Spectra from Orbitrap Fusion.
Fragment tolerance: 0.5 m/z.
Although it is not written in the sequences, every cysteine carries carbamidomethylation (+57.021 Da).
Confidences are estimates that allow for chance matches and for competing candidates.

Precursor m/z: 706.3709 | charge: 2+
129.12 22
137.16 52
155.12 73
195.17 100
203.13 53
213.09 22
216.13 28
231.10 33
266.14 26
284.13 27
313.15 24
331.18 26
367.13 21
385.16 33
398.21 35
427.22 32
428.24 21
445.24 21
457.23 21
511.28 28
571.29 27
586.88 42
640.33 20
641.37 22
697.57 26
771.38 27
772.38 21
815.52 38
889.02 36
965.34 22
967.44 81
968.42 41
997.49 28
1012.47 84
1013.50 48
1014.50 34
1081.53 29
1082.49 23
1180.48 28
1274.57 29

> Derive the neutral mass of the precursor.
1410.727 Da. Working: subtract the proton mass 1.00728 from the m/z, then multiply by 2.

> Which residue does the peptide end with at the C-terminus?
Lysine, symbol K.

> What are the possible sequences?
HGK(+8.01)NPVMELNEK(+8.01)
Reliability: 99%

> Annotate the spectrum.
137.16  y1-H2O
155.12  y1
195.17  b2
266.14  y2-H2O
284.13  y2
313.15  b3-H2O
331.18  b3
398.21  y3
427.22  b4-H2O
445.24  b4
511.28  y4
640.33  y5
641.37  b6
697.57  precursor-H2O++
771.38  y6
967.44  y8
968.42  y8 isotope
997.49  b9-NH3
1081.53  y9
1082.49  y9 isotope
1274.57  y11

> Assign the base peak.
m/z 195.17 = b2; the first 2 residues (HG), charge 1+.